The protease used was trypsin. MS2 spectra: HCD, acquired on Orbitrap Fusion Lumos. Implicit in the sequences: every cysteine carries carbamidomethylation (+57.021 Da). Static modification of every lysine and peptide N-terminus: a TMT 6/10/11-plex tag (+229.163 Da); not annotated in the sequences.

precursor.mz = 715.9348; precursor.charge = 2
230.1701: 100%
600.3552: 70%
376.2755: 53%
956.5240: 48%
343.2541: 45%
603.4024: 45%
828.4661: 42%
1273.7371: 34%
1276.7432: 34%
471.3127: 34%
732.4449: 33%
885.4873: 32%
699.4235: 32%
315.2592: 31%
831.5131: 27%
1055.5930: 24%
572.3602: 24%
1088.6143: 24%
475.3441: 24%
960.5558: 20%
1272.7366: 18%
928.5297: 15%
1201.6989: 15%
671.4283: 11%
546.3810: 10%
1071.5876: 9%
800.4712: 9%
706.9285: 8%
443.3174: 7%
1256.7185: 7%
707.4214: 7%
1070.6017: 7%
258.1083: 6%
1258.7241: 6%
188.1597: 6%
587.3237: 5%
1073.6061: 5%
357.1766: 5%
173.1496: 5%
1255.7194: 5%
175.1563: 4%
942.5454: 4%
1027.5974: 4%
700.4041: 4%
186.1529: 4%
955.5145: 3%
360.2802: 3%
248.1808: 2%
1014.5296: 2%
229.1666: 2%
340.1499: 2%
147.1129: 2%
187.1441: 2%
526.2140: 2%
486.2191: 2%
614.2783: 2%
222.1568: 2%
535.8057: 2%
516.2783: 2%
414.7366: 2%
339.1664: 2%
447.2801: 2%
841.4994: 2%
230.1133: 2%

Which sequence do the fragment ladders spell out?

Precursor m/z = 715.9348, charge = 2+, neutral mass = 1429.855 Da.

The y series is read from the C-terminus and starts from water plus a proton (19.018):
y1 376.2755: +357.2577 = K(+229.16)
y2 475.3441: +99.0686 = V
y3 546.3810: +71.0369 = A
y4 603.4024: +57.0214 = G
y5 732.4449: +129.0425 = E
y6 831.5131: +99.0682 = V
y7 960.5558: +129.0427 = E
y8 1088.6143: +128.0585 = Q
Whole peptide (MH+) minus the last y ion: 342.25 = L/I with the terminal +229.16

b-ion series, N-terminus onward, starting at 1.007 (a proton):
b1 343.2541: +342.2468 = L/I with the terminal +229.16
b2 471.3127: +128.0586 = Q
b3 600.3552: +129.0425 = E
b4 699.4235: +99.0683 = V
b5 828.4661: +129.0426 = E
b6 885.4873: +57.0212 = G
b7 956.5240: +71.0367 = A
b8 1055.5930: +99.0690 = V
Delta mass, final b ion to full peptide (MH+ minus water): 357.26 = K(+229.16)

Sequence matched: LQEVEGAVK (theoretical mass 1429.855 Da). The ladders do not distinguish L from I.

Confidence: very high
Fragment ions: y1 = 376.2755, y2 = 475.3441, y3 = 546.3810, y4 = 603.4024, y5 = 732.4449, y6 = 831.5131, y7 = 960.5558, y8 = 1088.6143, b1 = 343.2541, b2 = 471.3127, b3 = 600.3552, b4 = 699.4235, b5 = 828.4661, b6 = 885.4873, b7 = 956.5240, b8 = 1055.5930, y7-H2O = 942.5454, y8-H2O = 1070.6017, y8-NH3 = 1071.5876, y8-H2O(2+) = 535.8057, a1 = 315.2592, a2 = 443.3174, a3 = 572.3602, a4 = 671.4283, a5 = 800.4712, a7 = 928.5297, a8 = 1027.5974, p-H2O(2+) = 706.9285, p-NH3(2+) = 707.4214, internal QE-CO = 230.1133, internal QE = 258.1083, internal QEV-H2O = 339.1664, internal QEV = 357.1766, internal QEVE = 486.2191, intact tag = 230.1701